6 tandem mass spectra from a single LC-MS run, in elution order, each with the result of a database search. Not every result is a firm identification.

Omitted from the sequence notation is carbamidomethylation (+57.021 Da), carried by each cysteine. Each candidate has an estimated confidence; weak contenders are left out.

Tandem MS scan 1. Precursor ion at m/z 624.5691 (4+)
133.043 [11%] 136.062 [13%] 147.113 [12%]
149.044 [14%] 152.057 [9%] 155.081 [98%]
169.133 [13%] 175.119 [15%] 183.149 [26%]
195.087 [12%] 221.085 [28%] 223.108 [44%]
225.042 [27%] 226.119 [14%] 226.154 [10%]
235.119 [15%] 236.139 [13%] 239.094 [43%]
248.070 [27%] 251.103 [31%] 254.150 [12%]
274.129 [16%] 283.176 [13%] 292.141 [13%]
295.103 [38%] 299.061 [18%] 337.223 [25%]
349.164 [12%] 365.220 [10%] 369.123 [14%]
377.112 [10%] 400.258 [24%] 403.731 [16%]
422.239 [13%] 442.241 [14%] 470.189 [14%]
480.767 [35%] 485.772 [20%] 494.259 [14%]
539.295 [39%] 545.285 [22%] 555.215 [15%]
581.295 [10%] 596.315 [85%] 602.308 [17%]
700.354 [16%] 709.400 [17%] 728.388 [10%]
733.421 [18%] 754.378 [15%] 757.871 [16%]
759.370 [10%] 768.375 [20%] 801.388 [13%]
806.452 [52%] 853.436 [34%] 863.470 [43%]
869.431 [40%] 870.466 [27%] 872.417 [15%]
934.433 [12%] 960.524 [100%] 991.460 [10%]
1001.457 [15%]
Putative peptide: GPVGPHGPPGKDGTSGHPGPIGPP(ox)GPR (prob. 70%); something else (prob. 30%)
Marked peaks:
| m/z | ion |
|---|---|
| 155.08 | b2 |
| 175.12 | y1 |
| 195.09 | int HG |
| 226.15 | a3 |
| 235.12 | int PH |
| 236.14 | b3-18 |
| 254.15 | b3 |
| 283.18 | int PGK |
| 292.14 | int GPH |
| 349.16 | int GPHG |
| 365.22 | int PGPI |
| 403.73 | y8(2+) |
| 422.24 | int PGPIG |
| 442.24 | y4 |
| 480.77 | y10(2+) |
| 539.30 | y5 |
| 545.29 | b6 |
| 596.32 | y6 |
| 602.31 | b7 |
| 700.35 | y15(2+) |
| 709.40 | y7 |
| 757.87 | y16(2+) |
| 759.37 | b17-18(2+) |
| 768.38 | b17(2+) |
| 806.45 | y8 |
| 853.44 | b10 |
| 863.47 | y9 |
| 960.52 | y10 |

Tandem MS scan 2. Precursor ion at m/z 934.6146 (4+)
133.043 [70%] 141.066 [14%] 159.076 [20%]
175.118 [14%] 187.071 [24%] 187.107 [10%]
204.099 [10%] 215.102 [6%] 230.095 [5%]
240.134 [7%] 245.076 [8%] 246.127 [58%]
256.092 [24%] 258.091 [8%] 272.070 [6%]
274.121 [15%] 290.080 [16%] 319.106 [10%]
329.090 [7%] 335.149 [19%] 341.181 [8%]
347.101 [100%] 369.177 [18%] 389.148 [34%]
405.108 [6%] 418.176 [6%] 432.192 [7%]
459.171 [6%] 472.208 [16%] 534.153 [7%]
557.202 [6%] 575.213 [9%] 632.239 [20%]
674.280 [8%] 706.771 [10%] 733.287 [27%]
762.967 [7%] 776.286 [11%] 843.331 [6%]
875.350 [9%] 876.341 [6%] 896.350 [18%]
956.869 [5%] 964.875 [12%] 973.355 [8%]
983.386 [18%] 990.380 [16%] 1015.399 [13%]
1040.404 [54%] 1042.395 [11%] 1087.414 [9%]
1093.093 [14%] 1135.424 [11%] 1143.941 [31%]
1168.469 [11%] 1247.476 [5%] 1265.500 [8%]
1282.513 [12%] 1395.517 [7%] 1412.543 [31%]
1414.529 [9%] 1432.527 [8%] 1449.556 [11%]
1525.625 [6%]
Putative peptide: no reliable match

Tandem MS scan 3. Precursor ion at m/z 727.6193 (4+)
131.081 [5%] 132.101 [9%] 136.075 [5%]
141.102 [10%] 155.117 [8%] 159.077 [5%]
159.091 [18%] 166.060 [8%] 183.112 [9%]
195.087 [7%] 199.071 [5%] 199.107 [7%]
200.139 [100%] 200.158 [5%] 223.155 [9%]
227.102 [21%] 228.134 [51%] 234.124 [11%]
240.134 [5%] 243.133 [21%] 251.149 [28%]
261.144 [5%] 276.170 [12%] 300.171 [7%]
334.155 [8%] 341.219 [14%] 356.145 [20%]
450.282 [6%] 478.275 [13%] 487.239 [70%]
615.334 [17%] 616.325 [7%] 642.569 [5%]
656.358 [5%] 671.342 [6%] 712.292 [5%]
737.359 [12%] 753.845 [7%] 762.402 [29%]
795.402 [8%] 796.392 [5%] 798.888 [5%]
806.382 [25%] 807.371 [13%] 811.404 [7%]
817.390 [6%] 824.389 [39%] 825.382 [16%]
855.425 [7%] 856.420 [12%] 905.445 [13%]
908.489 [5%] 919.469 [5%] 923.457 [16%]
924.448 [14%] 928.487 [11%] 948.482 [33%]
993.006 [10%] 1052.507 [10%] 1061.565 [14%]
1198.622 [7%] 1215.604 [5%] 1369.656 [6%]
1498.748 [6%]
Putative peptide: NIIHGSDSVESAEKEIHLWFKPEEL (prob. 99%)
Mass error: +1.1 ppm; Backbone bonds with an ion: 16 of 24; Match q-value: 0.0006
Marked peaks:
| m/z | ion |
|---|---|
| 131.08 | int SA-28 |
| 132.10 | y1 |
| 159.08 | int SA |
| 159.09 | imm(W) |
| 195.09 | int HG |
| 199.11 | int PE-28 |
| 200.14 | a2 |
| 223.16 | int IH-28 |
| 227.10 | int PE |
| 228.13 | b2 |
| 243.13 | y2-18 |
| 251.15 | int IH |
| 261.14 | y2 |
| 276.17 | int FK |
| 300.17 | int LW |
| 334.16 | int WF |
| 341.22 | b3 |
| 356.15 | int PEE |
| 450.28 | a4 |
| 478.28 | b4 |
| 487.24 | y4 |
| 615.33 | y5 |
| 642.57 | y22(4+) |
| 656.36 | y10(2+) |
| 737.36 | b7 |
| 762.40 | y6 |
| 796.39 | a8 |
| 798.89 | b15(2+) |
| 806.38 | b8-18 |
| 807.37 | b8-17 |
| 824.39 | b8 |
| 855.43 | b16(2+) |
| 856.42 | y22(3+) |
| 905.45 | b9-18 |
| 919.47 | y15-18(2+) |
| 923.46 | b9 |
| 928.49 | y15(2+) |
| 948.48 | y7 |
| 993.01 | y16(2+) |
| 1052.51 | b10 |
| 1061.57 | y8 |
| 1198.62 | y9 |
| 1215.60 | y21(2+) |

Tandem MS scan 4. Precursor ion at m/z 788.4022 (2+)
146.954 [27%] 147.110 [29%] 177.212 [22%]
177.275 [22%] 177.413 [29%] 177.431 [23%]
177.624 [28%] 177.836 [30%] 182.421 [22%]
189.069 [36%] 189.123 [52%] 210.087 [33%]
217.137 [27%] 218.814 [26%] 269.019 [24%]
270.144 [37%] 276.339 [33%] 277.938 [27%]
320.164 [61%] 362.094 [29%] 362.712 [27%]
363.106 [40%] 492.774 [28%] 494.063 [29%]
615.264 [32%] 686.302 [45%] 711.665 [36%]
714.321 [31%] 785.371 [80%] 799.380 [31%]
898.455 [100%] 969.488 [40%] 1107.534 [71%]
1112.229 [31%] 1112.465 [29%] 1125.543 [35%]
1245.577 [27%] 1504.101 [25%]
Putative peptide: VPSTEAEALASSLMGL (prob. 90%)
Mass error: +2.3 ppm; Backbone bonds with an ion: 6 of 15; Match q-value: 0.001
Marked peaks:
| m/z | ion |
|---|---|
| 189.12 | y2 |
| 320.16 | y3 |
| 615.26 | int PSTEAE |
| 714.32 | b7 |
| 785.37 | b8 |
| 898.46 | b9 |
| 969.49 | b10 |
| 1125.54 | b12-18 |

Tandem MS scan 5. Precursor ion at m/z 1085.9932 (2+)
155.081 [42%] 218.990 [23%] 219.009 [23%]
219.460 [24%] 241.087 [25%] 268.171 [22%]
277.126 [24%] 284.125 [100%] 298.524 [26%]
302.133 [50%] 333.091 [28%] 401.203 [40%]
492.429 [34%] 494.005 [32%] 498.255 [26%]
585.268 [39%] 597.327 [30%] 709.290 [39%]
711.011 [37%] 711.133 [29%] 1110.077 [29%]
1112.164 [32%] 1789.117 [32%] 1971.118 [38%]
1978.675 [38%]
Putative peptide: ATEVPVSWDSFNNGDCFIL (prob. 60%); something else (prob. 40%)
Marked peaks:
| m/z | ion |
|---|---|
| 155.08 | b2-18 |
| 284.13 | b3-18 |
| 302.13 | b3 |
| 401.20 | b4 |
| 498.26 | b5 |
| 585.27 | int PVSWD |
| 597.33 | b6 |

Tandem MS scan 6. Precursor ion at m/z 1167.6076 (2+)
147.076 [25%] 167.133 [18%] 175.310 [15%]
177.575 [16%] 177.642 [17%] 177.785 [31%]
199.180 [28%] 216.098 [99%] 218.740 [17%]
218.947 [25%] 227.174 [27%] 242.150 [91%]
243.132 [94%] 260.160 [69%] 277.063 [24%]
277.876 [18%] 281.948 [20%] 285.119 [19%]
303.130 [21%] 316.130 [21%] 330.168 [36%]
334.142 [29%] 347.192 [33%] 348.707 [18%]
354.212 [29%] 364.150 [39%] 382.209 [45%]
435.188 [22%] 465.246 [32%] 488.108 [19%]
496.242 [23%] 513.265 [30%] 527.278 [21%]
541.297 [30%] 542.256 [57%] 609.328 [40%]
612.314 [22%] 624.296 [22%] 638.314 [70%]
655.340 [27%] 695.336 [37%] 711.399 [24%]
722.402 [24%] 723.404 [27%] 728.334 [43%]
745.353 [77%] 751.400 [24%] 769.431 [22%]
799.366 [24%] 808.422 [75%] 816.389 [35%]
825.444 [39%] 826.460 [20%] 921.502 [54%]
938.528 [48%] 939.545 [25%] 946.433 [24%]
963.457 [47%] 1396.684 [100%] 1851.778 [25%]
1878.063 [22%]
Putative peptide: ILAQDNLGLPNGLTFDAFSSQL (prob. 90%)
Mass error: +4.4 ppm; Backbone bonds with an ion: 7 of 21; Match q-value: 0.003
Marked peaks:
| m/z | ion |
|---|---|
| 199.18 | a2 |
| 227.17 | b2 |
| 242.15 | y2-18 |
| 243.13 | y2-17 |
| 260.16 | y2 |
| 285.12 | int SSQ-18 |
| 303.13 | int SSQ |
| 330.17 | y3-17 |
| 334.14 | int FDA |
| 347.19 | y3 |
| 364.15 | int TFD |
| 382.21 | int GLPN |
| 435.19 | int TFDA |
| 541.30 | b5 |
| 638.31 | b6-17 |
| 655.34 | b6 |
| 751.40 | b7-17 |
| 808.42 | b8-17 |
| 825.44 | b8 |
| 921.50 | b9-17 |
| 938.53 | b9 |

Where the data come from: The sample analysed here came from Mus musculus. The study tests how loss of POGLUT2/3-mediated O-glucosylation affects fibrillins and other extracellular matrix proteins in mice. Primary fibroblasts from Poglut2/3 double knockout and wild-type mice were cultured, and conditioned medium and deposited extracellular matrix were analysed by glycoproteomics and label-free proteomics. Peptides were produced with trypsin as the protease. Instrument: Q Exactive, HCD.